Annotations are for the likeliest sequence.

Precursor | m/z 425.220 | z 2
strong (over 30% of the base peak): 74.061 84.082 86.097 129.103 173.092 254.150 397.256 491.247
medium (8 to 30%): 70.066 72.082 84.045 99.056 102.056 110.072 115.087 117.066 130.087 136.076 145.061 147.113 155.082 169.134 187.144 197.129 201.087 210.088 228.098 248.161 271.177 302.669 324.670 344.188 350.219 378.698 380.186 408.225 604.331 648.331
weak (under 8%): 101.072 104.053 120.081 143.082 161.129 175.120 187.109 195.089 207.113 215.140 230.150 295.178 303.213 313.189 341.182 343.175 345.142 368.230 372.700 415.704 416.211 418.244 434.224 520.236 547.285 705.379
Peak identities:
* 147.113 = y1
* 248.161 = y2
* 434.224 = y4
* 491.247 = y5
* 604.331 = y6
* 302.669 = y6²⁺
* 705.379 = y7
* 145.061 = b2
* 416.211 = b5
* 129.103 = y1-H2O
* 130.087 = y1-NH3
* 230.150 = y2-H2O
* 344.188 = y7-H2O²⁺
* 228.098 = b3-H2O
* 341.182 = b4-H2O
* 117.066 = a2
* 345.142 = GGET internal
* 74.061 = imm(T)
* 84.045 = imm(E-H2O)
* 84.082 = imm(K-NH3)
* 86.097 = imm(L/I)
* 102.056 = imm(E)
Call: GSTIGGETK
Confidence: 0.99
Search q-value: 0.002
Species: Saccharomyces cerevisiae
Residues whose order the peaks leave open: G1-S2, G6-E7

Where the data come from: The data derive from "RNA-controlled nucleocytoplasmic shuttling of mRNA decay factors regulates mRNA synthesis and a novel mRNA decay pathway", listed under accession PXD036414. organism=Saccharomyces cerevisiae. The sample: treatment: anti-FLAG pull-down (bait Xrn1-FLAG); extract: SDS-PAGE in-gel tryptic digest. For digestion, trypsin was used. Tandem mass spectra were obtained on Q Exactive by means of HCD fragmentation.